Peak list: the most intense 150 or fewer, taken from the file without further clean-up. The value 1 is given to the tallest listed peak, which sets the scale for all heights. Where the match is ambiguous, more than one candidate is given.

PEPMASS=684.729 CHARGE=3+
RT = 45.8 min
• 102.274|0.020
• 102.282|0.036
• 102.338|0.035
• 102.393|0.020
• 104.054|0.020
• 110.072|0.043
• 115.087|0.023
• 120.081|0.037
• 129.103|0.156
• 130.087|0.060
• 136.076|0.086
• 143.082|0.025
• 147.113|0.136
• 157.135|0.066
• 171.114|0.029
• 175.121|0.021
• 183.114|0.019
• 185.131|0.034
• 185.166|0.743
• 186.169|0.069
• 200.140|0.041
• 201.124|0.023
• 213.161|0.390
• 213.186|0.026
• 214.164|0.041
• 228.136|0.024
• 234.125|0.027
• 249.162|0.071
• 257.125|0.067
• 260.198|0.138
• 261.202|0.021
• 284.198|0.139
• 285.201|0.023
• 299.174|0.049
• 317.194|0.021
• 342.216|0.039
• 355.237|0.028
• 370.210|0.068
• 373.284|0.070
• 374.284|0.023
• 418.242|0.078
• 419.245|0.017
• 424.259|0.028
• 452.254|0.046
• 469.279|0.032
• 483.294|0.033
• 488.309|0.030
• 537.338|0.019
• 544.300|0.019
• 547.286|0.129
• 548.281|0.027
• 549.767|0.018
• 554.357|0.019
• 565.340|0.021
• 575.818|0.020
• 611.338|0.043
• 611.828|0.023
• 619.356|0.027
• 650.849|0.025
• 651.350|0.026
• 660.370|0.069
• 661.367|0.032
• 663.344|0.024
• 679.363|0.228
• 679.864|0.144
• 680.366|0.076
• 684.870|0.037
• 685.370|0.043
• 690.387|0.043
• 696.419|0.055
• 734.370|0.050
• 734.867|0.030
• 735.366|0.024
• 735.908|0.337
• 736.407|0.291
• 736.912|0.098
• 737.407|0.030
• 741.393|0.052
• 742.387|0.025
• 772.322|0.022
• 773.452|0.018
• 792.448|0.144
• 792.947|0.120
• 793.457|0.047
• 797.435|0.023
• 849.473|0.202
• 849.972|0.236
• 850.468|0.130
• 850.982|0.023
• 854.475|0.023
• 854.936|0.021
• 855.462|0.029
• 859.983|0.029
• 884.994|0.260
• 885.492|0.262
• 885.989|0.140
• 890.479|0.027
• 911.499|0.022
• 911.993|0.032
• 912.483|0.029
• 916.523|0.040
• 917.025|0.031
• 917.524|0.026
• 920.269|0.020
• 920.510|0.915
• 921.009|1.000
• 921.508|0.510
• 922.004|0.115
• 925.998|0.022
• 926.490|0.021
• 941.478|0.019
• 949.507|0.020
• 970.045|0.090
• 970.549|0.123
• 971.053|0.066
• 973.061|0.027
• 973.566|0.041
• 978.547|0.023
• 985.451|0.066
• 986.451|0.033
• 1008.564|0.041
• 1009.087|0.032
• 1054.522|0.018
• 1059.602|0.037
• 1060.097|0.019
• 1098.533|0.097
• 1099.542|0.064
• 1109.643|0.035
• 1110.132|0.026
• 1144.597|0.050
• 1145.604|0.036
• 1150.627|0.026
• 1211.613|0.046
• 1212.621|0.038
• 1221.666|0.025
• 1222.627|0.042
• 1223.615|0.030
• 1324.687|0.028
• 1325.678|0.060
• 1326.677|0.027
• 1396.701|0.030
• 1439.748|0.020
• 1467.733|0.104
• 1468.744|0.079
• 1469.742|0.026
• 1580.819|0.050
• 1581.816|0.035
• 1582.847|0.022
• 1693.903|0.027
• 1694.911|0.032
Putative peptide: LVAANILGRPVEEAMN(deam)ILK, 99%
Modifications: deamidation on N16; Molecular formula: C91H158N24O27S; Calculated mass: 2051.1449 Da; Intensity explained: 71%; Bond coverage: 15 of 18; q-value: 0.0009; Source protein: Large ribosomal subunit protein uL22 (rplV, A0A4P6HSR6); Location: 19-37; Neutral mass: 2051.165 Da
Annotated peaks:
104.054	Imm-M
115.087	AA-CO internal
129.103	y1-H2O
130.087	y1-NH3
143.082	AA internal
147.113	y1
171.114	VA internal
185.166	a2
186.169	a2 13C
200.140	NI-CO internal
213.161	b2
214.164	b2 13C
228.136	NI internal
257.125	AAN internal
260.198	y2
261.202	y2 13C
284.198	b3
285.201	b3 13C
299.174	ANI internal
355.237	b4
370.210	AANI internal
373.284	y3
374.284	y3 13C
452.254	b5-NH3
469.279	b5
488.309	y4
565.340	b6-NH3
619.356	y5
650.849	y11++
651.350	y11++ 13C
679.363	y12++
679.864	y12++ 13C
680.366	y12++ 13C2
690.387	y6
735.908	y13++
736.407	y13++ 13C
736.912	y13++ 13C2
792.448	y14++
792.947	y14++ 13C
849.473	y15++
849.972	y15++ 13C
850.468	y15++ 13C2
884.994	y16++
885.492	y16++ 13C
885.989	y16++ 13C2
911.499	y17-H2O++
911.993	y17-NH3++
920.510	y17++
921.009	y17++ 13C
921.508	y17++ 13C2
922.004	y17++ 13C3
970.045	y18++
970.549	y18++ 13C
971.053	y18++ 13C2
1144.597	y10
1145.604	y10 13C

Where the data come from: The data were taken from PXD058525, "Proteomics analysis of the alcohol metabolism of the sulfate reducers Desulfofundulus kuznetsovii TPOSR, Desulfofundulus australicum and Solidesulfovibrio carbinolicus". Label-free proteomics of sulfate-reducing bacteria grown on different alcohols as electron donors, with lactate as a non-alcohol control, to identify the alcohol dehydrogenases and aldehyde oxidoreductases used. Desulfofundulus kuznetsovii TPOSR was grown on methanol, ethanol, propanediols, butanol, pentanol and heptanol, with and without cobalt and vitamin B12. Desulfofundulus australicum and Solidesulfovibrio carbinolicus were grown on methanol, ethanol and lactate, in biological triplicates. The proteins were cleaved with trypsin. The mass spectrometer used was Orbitrap Exploris 480, with HCD as the fragmentation method.